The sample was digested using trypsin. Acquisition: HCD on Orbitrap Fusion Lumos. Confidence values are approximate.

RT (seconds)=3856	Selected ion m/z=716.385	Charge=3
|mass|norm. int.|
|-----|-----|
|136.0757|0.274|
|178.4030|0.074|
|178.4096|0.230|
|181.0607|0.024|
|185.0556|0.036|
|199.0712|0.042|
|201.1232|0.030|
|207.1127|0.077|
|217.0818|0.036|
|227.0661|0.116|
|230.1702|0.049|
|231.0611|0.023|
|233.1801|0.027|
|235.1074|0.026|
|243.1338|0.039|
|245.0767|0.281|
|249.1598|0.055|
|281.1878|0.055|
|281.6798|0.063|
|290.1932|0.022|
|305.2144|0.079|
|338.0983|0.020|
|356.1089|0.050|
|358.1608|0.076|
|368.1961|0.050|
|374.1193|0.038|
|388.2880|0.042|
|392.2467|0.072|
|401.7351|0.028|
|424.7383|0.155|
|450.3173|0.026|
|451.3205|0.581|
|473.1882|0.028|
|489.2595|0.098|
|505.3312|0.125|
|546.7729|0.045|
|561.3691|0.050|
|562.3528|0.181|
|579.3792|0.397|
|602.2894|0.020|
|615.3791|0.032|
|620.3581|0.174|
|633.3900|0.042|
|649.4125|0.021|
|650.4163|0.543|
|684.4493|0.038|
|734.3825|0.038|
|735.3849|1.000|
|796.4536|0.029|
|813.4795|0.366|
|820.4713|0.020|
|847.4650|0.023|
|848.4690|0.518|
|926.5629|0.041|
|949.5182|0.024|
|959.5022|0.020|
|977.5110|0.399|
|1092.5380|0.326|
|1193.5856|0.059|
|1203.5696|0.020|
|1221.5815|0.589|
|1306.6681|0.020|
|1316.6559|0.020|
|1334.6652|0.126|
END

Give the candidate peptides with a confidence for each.
1. (tmtpro)-SIDDLEDELYAQK(tmtpro) - 0.99

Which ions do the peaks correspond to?
451.3205: y1 | 579.3792: y2 | 290.1932: y2^2 | 650.4163: y3 | 813.4795: y4 | 926.5629: y5 | 392.2467: b1 | 505.3312: b2 | 620.3581: b3 | 735.3849: b4 | 848.4690: b5 | 977.5110: b6 | 1092.5380: b7 | 1221.5815: b8 | 1334.6652: b9 | 561.3691: y2-H2O | 562.3528: y2-NH3 | 281.6798: y2-NH3^2 | 633.3900: y3-NH3 | 796.4536: y4-NH3 | 959.5022: b6-H2O | 1203.5696: b8-H2O | 1316.6559: b9-H2O | 820.4713: a5 | 949.5182: a6 | 1193.5856: a8 | 1306.6681: a9 | 207.1127: internal-YA-CO | 217.0818: internal-ED-CO | 227.0661: internal-ED-H2O | 231.0611: internal-DD | 235.1074: internal-YA | 243.1338: internal-LE | 245.0767: internal-ED | 356.1089: internal-EDE-H2O | 358.1608: internal-DLE | 374.1193: internal-EDE | 473.1882: internal-DDLE | 136.0757: immonium Y | 305.2144: tag ion

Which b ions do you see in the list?
b1, b2, b3, b4, b5, b6, b7, b8 and b9.

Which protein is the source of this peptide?
Tropomyosin alpha-1 chain (TPM1, P09493), residues 252 to 264.

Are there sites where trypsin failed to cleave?
None were missed.